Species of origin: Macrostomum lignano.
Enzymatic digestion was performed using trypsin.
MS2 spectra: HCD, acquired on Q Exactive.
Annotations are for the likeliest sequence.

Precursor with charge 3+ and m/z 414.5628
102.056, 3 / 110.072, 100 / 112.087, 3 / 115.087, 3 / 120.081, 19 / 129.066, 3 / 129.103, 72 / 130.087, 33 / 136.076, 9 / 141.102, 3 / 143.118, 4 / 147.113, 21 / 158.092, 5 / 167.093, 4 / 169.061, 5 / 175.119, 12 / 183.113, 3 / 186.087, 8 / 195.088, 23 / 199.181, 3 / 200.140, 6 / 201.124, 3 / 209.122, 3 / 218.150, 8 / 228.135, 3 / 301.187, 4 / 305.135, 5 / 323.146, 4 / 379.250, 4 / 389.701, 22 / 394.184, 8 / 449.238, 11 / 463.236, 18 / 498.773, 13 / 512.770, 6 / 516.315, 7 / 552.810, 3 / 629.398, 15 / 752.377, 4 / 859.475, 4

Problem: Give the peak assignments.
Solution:
immonium H 110.072
immonium R-17 112.087
immonium F 120.081
y1-18 129.103
y1-17 130.087
y1 147.113
int GQ-28 158.092
a2 167.093
int GQ 186.087
b2 195.088
y2-18 200.140
y2-17 201.124
y2 218.150
b3-18 305.135
b3 323.146
b7(2+) 389.701
b4 394.184
b8(2+) 463.236
b9(2+) 512.770
y10(2+) 552.810

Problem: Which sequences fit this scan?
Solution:
* HGQALDRFVAK 99%

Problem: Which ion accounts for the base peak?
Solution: The ion at m/z 110.072 is immonium H, corresponding to the immonium ion of histidine.

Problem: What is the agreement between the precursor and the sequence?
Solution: The m/z calculates to 414.5632, so the error is -0.9 ppm.

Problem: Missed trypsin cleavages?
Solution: Uncut after R7; total 1.